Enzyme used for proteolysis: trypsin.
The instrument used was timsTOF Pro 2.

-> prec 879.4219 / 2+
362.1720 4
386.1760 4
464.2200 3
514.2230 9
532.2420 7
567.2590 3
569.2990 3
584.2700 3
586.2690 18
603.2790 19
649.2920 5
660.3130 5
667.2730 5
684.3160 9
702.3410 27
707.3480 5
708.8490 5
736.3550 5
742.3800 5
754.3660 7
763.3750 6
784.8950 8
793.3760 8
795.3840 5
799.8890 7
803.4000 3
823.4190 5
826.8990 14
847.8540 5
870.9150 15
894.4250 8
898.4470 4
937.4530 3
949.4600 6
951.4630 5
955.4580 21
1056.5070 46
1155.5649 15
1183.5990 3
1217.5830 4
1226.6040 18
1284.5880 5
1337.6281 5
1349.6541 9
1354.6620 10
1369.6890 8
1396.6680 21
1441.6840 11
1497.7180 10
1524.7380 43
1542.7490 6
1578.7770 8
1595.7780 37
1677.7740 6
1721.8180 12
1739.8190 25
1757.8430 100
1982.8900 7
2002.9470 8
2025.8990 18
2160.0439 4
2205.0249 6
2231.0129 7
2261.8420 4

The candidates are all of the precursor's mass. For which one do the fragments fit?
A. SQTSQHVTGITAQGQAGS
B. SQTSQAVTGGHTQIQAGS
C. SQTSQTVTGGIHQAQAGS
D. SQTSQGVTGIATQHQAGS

B, which is SQTSQAVTGGHTQIQAGS.

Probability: 0.99
Assignments:
362.1720 → y4
514.2230 → b5-H2O
532.2420 → b5
603.2790 → b6
702.3410 → b7
754.3660 → b15-NH3++
763.3750 → y16-NH3++
803.4000 → b8
823.4190 → y8-H2O
826.8990 → b17++
870.9150 → p-NH3++
898.4470 → y9
937.4530 → y10-H2O
955.4580 → y10
1056.5070 → y11
1155.5649 → y12
1226.6040 → y13
1337.6281 → y14-NH3
1354.6620 → y14
1396.6680 → b14
1441.6840 → y15
1524.7380 → b15
1542.7490 → y16
1578.7770 → b16-NH3
1595.7780 → b16
1757.8430 → p